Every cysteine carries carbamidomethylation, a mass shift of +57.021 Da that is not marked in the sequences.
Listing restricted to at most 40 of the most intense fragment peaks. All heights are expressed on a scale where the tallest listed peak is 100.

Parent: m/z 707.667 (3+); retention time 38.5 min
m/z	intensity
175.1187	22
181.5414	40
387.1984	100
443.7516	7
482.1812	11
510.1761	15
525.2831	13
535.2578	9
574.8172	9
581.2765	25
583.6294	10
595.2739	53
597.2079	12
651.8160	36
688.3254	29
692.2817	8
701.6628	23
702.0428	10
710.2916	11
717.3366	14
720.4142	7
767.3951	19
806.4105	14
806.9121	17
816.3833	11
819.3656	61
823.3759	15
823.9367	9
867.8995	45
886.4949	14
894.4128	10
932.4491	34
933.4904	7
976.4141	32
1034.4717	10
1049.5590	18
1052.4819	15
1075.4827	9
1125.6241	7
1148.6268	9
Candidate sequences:
1. SN(-nh3)GMHSLIATGHLMSVDPDR (likely)
Peak annotations: 175.1187 = y(1), 387.1984 = y(3), 688.3254 = y(6), 819.3656 = y(7), 932.4491 = y(8), 535.2578 = y(9)++, 806.4105 = y(15)++, 510.1761 = b(5), 597.2079 = b(6), 710.2916 = b(7), 823.3759 = b(8), 894.4128 = b(9), 1052.4819 = b(11), 595.2739 = b(12)++, 651.8160 = b(13)++, 717.3366 = b(14)++, 867.8995 = b(17)++, 692.2817 = b(7)-H2O, 1034.4717 = b(11)-H2O, 482.1812 = a(5), 701.6628 = parent-H2O+++, 806.9121 = y(15)++ isotope

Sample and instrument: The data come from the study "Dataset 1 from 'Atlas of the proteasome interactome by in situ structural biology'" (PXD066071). The specimen is from Homo sapiens. Sample details: treatment: in situ SDA crosslinking with UV; fraction: SEC fraction 7. The protein sample was treated with trypsin for digestion. The instrument was Orbitrap Eclipse.